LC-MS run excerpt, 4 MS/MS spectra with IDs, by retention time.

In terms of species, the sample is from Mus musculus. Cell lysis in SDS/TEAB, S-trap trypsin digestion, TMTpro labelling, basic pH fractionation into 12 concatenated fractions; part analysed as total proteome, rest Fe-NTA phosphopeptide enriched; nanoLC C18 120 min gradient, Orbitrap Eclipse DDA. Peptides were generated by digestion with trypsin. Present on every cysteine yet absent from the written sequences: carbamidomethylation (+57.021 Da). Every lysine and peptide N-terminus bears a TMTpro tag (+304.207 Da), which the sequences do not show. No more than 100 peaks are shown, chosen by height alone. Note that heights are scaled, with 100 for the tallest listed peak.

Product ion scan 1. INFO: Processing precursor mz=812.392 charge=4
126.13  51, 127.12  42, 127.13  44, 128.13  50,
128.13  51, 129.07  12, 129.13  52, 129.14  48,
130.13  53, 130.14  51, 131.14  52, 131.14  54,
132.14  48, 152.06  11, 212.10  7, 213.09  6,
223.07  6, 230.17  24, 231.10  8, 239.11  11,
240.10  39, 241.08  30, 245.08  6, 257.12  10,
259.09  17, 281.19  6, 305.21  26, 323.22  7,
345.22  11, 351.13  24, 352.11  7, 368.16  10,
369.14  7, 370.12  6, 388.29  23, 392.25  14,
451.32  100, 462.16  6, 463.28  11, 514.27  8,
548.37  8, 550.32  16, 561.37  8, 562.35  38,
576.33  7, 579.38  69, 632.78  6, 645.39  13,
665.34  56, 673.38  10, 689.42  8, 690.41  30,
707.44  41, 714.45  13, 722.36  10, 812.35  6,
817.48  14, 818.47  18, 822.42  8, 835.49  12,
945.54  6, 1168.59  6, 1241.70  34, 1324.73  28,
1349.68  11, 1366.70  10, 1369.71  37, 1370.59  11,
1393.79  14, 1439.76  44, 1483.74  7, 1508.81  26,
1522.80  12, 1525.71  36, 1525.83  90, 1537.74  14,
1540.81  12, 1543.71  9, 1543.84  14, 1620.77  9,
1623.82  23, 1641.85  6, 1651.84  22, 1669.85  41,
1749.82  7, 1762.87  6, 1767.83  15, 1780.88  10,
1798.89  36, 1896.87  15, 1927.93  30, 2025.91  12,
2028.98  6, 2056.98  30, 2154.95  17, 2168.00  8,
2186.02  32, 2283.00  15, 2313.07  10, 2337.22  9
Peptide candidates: {"SASN[+0.9840]GS[+79.9663]KTDTEEEEEQQQQK": "90%"}
What each peak is: y1 = 451.32; y2 = 579.38; y3 = 707.44; y4 = 835.49; b1 = 392.25; b2 = 463.28; b3 = 550.32; b4 = 665.34; b5 = 722.36; b9 = 1537.74; b11 = 1767.83; b12 = 1896.87; b13 = 2025.91; b14 = 2154.95; y2-H2O = 561.37; y2-NH3 = 562.35; y3-H2O = 689.42; y3-NH3 = 690.41; y4-H2O = 817.48; y4-NH3 = 818.47; b8-H3PO4 = 1324.73; b9-H3PO4 = 1439.76; b10-H3PO4 = 1540.81; b10-H2O = 1620.77; b11-H3PO4 = 1669.85; b11-H2O = 1749.82; b12-H3PO4 = 1798.89; b13-H3PO4 = 1927.93; b14-H3PO4 = 2056.98; b15-H3PO4 = 2186.02; internal TE-H2O = 213.09; internal TE = 231.10; internal EE-H2O = 241.08; internal QQ = 257.12; internal EE = 259.09; intact tag = 305.21; reporter = 126.13; reporter = 127.12; reporter = 127.13; reporter = 128.13; reporter = 128.13; reporter = 129.13; reporter = 129.14; reporter = 130.13; reporter = 130.14; reporter = 131.14; reporter = 131.14; reporter = 132.14

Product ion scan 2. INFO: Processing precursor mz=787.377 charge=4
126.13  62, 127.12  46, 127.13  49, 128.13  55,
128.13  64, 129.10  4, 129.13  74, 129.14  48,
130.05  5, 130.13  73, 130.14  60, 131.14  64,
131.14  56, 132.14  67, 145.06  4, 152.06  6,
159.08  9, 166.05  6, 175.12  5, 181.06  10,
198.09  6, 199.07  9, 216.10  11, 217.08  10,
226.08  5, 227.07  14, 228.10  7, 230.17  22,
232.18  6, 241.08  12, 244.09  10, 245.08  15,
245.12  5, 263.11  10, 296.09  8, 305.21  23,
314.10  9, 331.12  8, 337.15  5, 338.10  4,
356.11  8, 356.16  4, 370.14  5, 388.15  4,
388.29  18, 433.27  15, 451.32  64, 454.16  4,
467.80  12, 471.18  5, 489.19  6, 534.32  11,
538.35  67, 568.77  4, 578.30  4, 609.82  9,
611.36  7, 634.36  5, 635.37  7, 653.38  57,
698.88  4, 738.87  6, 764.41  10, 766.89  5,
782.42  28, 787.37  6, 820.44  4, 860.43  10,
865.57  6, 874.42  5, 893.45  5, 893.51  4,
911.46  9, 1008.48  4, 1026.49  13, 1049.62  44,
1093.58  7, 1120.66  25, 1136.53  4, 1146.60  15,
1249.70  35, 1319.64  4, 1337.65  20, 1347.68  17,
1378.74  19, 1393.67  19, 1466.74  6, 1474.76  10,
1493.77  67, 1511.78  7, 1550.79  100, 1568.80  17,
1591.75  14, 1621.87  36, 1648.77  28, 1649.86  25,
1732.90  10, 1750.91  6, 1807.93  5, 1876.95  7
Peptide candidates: {"QKS[+79.9663]DAEEDGVTGSQDEEDSK": "99%"}
What each peak is: y1 = 451.32; y2 = 538.35; y3 = 653.38; y4 = 782.42; y5 = 911.46; y6 = 1026.49; b1 = 433.27; b2 = 865.57; b5++ = 609.82; b6 = 1347.68; b7++ = 738.87; b8 = 1591.75; b9 = 1648.77; b10++ = 874.42; y3-H2O = 635.37; y4-H2O = 764.41; y5-H2O = 893.45; y6-H2O = 1008.48; y7-H2O++ = 568.77; b3-H3PO4++ = 467.80; b4-H3PO4 = 1049.62; b5-H3PO4 = 1120.66; b6-H3PO4 = 1249.70; b7-H3PO4 = 1378.74; b8-H3PO4 = 1493.77; b9-H3PO4 = 1550.79; b10-H3PO4 = 1649.86; b11-H3PO4 = 1750.91; b12-H3PO4 = 1807.93; precursor++++ = 787.37; internal GS = 145.06; internal TG = 159.08; internal SQ-H2O = 198.09; internal SQ = 216.10; internal ED-CO = 217.08; internal ED-H2O = 227.07; internal QD = 244.09; internal ED = 245.08; internal SQD = 331.12; internal GSQD = 388.15; intact tag = 305.21; reporter = 126.13; reporter = 127.12; reporter = 127.13; reporter = 128.13; reporter = 128.13; reporter = 129.13; reporter = 129.14; reporter = 130.13; reporter = 130.14; reporter = 131.14; reporter = 131.14; reporter = 132.14

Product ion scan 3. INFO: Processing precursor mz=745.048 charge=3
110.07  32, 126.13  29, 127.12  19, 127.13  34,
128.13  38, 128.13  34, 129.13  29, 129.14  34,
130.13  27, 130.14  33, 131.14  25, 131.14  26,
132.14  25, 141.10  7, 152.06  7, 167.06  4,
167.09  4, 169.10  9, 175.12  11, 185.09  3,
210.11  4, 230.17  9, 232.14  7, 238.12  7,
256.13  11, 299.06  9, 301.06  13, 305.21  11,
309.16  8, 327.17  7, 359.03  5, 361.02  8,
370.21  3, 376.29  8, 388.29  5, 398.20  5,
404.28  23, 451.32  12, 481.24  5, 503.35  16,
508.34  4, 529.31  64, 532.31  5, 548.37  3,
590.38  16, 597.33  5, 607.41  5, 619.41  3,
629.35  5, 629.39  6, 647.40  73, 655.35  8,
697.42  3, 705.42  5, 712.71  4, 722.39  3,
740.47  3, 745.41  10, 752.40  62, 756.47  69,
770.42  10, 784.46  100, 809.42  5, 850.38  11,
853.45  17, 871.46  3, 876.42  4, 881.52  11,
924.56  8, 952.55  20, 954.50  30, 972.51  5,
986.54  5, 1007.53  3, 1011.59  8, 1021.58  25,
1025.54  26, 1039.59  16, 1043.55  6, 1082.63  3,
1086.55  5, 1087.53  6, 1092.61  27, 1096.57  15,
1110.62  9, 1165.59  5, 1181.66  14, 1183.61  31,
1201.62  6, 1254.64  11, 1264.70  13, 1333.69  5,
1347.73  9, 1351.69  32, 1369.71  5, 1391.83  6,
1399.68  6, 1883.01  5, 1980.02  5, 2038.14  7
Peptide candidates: {"VVSGHPASAATTPGS[+79.9663]PSLGR": "99%"}
What each peak is: y1 = 175.12; y2 = 232.14; y5 = 529.31; y8 = 850.38; b1 = 404.28; b2 = 503.35; b3 = 590.38; b4 = 647.40; b5 = 784.46; b6 = 881.52; b7 = 952.55; b8 = 1039.59; b9 = 1110.62; b10 = 1181.66; y7-H3PO4 = 655.35; y8-H3PO4 = 752.40; y9-H3PO4 = 853.45; y10-H3PO4 = 954.50; y11-H3PO4 = 1025.54; y12-H3PO4 = 1096.57; y13-H3PO4 = 1183.61; y14-H3PO4 = 1254.64; y15-H3PO4 = 1351.69; b4-H2O = 629.39; b8-H2O = 1021.58; b9-H2O = 1092.61; b11-H2O = 1264.70; a1 = 376.29; a4 = 619.41; a5 = 756.47; a7 = 924.56; a8 = 1011.59; a9 = 1082.63; internal PA-CO = 141.10; internal PA = 169.10; internal PS = 185.09; internal PAS-H2O = 238.12; internal PAS = 256.13; internal PASA = 327.17; internal PASAA = 398.20; imm(H) = 110.07; intact tag = 305.21; reporter = 126.13; reporter = 127.12; reporter = 127.13; reporter = 128.13; reporter = 128.13; reporter = 129.13; reporter = 129.14; reporter = 130.13; reporter = 130.14; reporter = 131.14; reporter = 131.14; reporter = 132.14

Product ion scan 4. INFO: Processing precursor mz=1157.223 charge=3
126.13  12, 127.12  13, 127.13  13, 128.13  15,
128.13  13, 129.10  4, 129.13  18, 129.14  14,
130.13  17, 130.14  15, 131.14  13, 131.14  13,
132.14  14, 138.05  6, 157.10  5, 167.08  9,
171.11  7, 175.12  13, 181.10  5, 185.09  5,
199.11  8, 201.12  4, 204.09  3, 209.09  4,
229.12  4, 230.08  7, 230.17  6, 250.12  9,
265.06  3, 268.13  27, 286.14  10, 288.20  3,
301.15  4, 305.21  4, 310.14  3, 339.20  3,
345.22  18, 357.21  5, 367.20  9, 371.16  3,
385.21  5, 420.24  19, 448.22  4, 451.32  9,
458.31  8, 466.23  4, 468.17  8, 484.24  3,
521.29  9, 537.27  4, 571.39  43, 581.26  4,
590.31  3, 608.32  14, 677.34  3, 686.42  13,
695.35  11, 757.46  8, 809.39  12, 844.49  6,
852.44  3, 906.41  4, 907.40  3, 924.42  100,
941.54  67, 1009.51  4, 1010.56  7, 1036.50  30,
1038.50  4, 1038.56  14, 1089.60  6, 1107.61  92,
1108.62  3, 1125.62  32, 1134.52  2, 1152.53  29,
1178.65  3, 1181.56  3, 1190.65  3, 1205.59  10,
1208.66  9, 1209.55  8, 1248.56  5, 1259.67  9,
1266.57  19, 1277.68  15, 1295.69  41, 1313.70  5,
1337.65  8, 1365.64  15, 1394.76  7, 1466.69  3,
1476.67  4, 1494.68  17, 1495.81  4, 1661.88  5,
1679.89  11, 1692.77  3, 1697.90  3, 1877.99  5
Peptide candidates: {"DTSSNDIN[+0.9840]GGVEPT[+79.9663]PSTVSTPSPSADLLGLR": "90%"}
What each peak is: y1 = 175.12; y2 = 288.20; y3 = 345.22; y4 = 458.31; y5 = 571.39; y6 = 686.42; y7 = 757.46; y8 = 844.49; y9 = 941.54; y11 = 1125.62; y13 = 1313.70; y17 = 1697.90; b1 = 420.24; b2 = 521.29; b3 = 608.32; b4 = 695.35; b5 = 809.39; b6 = 924.42; b8 = 1152.53; b9 = 1209.55; b10 = 1266.57; b11 = 1365.64; b12 = 1494.68; y10-H2O = 1010.56; y11-H2O = 1107.61; y12-H2O = 1208.66; y13-H2O = 1295.69; y14-H2O = 1394.76; y15-H2O = 1495.81; y17-H2O = 1679.89; y19-H3PO4 = 1877.99; b3-H2O = 590.31; b4-H2O = 677.34; b6-H2O = 906.41; b6-NH3 = 907.40; b8-H2O = 1134.52; b10-H2O = 1248.56; b12-H2O = 1476.67; a9 = 1181.56; a11 = 1337.65; a12 = 1466.69; internal GV-CO = 129.10; internal GV = 157.10; internal PS-H2O = 167.08; internal LG = 171.11; internal TP-H2O = 181.10; internal PS = 185.09; internal TP = 199.11; internal TV = 201.12; internal DI = 229.12; internal ND = 230.08; internal IN[+0.9840]G = 286.14; internal PSAD = 371.16; internal PSTV = 385.21; internal PSADL = 484.24; intact tag = 305.21; reporter = 126.13; reporter = 127.12; reporter = 127.13; reporter = 128.13; reporter = 128.13; reporter = 129.13; reporter = 129.14; reporter = 130.13; reporter = 130.14; reporter = 131.14; reporter = 131.14; reporter = 132.14; y11-H2O 13C = 1108.62